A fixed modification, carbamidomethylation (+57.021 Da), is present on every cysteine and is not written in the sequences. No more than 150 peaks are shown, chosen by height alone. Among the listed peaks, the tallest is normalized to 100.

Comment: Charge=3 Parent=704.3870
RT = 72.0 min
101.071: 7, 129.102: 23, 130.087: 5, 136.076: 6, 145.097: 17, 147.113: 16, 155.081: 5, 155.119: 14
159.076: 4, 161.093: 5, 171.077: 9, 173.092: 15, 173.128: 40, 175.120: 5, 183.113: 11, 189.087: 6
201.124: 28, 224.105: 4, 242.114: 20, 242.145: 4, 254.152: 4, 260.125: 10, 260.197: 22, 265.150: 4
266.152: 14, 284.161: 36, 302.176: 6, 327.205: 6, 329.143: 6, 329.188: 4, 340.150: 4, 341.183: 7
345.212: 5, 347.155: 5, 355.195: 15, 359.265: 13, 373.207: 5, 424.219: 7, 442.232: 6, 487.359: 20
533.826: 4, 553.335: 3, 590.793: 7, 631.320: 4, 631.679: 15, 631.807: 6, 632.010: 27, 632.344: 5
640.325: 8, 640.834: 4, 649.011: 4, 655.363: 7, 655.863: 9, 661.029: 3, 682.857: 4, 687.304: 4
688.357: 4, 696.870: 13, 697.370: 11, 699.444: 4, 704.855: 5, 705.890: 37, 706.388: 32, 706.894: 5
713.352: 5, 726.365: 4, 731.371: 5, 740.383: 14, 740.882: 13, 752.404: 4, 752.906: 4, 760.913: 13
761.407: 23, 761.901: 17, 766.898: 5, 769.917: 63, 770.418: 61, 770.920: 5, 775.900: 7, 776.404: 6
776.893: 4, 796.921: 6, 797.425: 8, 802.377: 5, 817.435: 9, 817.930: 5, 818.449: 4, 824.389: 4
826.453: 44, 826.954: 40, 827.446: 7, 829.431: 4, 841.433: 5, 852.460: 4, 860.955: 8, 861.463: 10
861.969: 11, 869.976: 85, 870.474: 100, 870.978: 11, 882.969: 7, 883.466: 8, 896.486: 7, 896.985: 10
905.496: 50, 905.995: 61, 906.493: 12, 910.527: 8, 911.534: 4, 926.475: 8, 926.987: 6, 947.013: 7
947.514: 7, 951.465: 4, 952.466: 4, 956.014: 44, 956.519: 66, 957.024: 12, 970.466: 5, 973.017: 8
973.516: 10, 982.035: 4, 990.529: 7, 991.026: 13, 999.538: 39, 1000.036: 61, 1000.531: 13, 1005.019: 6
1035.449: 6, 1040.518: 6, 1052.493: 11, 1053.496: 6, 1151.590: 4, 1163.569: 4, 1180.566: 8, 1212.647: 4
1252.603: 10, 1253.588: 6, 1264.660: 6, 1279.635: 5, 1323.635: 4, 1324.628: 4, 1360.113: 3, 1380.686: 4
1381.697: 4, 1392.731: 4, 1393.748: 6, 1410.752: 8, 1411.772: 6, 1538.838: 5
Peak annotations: 147.113 y1, 260.197 y2, 359.265 y3, 487.359 y4, 699.444 y6, 910.527 y8, 533.826 y9++, 655.363 y11++, 1410.752 y12, 1538.838 y13, 769.917 y13++, 826.453 y14++, 869.976 y15++, 905.496 y16++, 956.014 y17++, 999.538 y18++, 201.124 b2, 302.176 b3, 373.207 b4, 926.475 b17++, 129.102 y1-H2O, 130.087 y1-NH3, 1393.748 y12-NH3, 696.870 y12-H2O++, 760.913 y13-H2O++, 761.407 y13-NH3++, 860.955 y15-H2O++, 861.463 y15-NH3++, 896.486 y16-H2O++, 896.985 y16-NH3++, 947.013 y17-H2O++, 990.529 y18-H2O++, 991.026 y18-NH3++, 183.113 b2-H2O, 284.161 b3-H2O, 355.195 b4-H2O, 442.232 b5-H2O, 173.128 a2, 345.212 a4, 145.097 TA-CO internal, 155.081 TA-H2O internal, 159.076 AS internal, 161.093 ST-CO internal, 171.077 ST-H2O internal, 173.092 TA internal, 189.087 ST internal, 242.114 STA-H2O internal, 260.125 STA internal, 341.183 PDK internal, 347.155 STAS internal, 553.335 PDKVL internal, 101.071 imm Q, 655.863 y11++ isotope, 697.370 y12-H2O++ isotope, 770.418 y13++ isotope, 770.920 y13++ 2nd isotope, 826.954 y14++ isotope, 861.969 y15-NH3++ isotope, 870.474 y15++ isotope, 870.978 y15++ 2nd isotope, 905.995 y16++ isotope, 906.493 y16++ 2nd isotope, 911.534 y8 isotope, 947.514 y17-H2O++ isotope, 956.519 y17++ isotope, 957.024 y17++ 2nd isotope, 1000.036 y18++ isotope, 1000.531 y18++ 2nd isotope
Possible sequences:
1. LSTASIQTNERPNPDKVLK (secure, 99%)
Modified residues: none | Elemental formula: C90H155N27O31 | Precursor mass error: +0.4 ppm | Explained intensity: 70% | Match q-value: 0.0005 | Source protein: Probable 2-methylcitrate dehydratase (PDH1, Q12428) | Position in protein: 24-42 | Organism: Saccharomyces cerevisiae | Termini: one end was not made by the enzyme | Stretches of unproven order: N9-E10, P12-N13, P14-D15

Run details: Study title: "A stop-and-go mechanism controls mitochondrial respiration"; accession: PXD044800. The biological material was derived from Saccharomyces cerevisiae. Conditions of this sample: material: mitochondria. The enzyme used for digestion was trypsin. Acquisition was done on Orbitrap Exploris 480.